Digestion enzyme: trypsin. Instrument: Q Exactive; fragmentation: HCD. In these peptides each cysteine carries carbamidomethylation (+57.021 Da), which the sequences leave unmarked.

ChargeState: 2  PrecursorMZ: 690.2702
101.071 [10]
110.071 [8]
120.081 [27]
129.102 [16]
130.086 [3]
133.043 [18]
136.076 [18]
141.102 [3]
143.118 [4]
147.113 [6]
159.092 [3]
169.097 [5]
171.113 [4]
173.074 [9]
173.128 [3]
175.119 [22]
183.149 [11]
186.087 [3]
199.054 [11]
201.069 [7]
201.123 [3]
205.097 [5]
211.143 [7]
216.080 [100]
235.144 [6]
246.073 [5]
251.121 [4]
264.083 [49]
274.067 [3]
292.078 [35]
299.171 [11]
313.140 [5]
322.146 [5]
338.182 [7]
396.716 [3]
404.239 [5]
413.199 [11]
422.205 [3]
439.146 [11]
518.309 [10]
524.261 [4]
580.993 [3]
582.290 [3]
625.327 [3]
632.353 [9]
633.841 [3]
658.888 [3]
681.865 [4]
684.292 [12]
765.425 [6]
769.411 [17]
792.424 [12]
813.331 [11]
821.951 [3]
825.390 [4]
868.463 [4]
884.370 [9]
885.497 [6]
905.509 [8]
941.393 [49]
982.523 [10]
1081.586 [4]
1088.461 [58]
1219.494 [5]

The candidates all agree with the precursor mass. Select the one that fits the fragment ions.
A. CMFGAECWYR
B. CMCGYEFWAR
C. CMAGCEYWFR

Answer A: CMFGAECWYR. Matched b and y ions by option: 11 for A, 4 for B and 4 for C.

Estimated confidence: 99%
Annotation:
m/z 175.119: y1
m/z 338.182: y2
m/z 524.261: y3
m/z 684.292: y4
m/z 813.331: y5
m/z 884.370: y6
m/z 941.393: y7
m/z 1088.461: y8
m/z 1219.494: y9
m/z 292.078: b2
m/z 439.146: b3
m/z 274.067: b2-H2O
m/z 133.043: a1
m/z 264.083: a2
m/z 205.097: int. FG
m/z 120.081: immonium F
m/z 136.076: immonium Y
m/z 159.092: immonium W